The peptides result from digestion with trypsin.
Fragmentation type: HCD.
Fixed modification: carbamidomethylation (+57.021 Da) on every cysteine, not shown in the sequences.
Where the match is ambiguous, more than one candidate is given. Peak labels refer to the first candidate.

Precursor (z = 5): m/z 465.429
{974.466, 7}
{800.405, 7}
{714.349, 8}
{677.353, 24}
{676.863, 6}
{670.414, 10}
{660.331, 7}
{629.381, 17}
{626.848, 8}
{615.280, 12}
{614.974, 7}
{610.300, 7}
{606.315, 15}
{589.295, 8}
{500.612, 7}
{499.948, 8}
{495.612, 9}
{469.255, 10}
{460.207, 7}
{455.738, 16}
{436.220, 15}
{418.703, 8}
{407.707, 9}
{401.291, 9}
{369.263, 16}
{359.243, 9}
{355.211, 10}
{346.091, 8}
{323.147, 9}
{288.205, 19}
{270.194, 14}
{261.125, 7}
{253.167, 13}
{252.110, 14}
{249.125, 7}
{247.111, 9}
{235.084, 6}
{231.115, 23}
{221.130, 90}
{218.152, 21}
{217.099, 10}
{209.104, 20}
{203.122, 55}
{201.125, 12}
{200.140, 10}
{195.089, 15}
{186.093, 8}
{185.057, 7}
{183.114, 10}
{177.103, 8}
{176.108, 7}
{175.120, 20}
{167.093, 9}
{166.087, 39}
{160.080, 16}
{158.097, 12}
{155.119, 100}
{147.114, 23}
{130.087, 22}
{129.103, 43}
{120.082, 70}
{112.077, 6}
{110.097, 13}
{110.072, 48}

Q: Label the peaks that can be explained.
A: y1 +K at 147.114, y2 +A at 218.152, y3 +H at 355.211, y4 +N at 469.255, y5 +H at 606.315, y6 +A at 677.353, y7^2 +H at 407.707, y8^2 +G at 436.220, y16^3 at 610.300, b2 +VM(ox) at 247.111, y1-18 at 129.103, y1-17 at 130.087, y2-18 at 200.140, y2-17 at 201.125, y5-17 at 589.295, y6-17 at 660.331, b2-64 at 183.114, int(AHN) at 323.147, int(DDD) at 346.091, int(IRV) at 369.263, int(HAHN) at 460.207, Imm-H at 110.072, Imm-F at 120.082

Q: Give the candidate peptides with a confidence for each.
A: VM(ox)TFDDDIRVPFGHAHNHAK
Confidence: confident

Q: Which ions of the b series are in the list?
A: b2.

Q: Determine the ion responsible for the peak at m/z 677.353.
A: At m/z 677.353 the ion is y6, which denotes the last 6 residues (AHNHAK), charge 1+.

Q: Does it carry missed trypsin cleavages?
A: Number missed: 1, directly after R9.

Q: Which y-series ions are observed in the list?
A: y1, y2, y3, y4, y5, y6, y7, y8 and y16.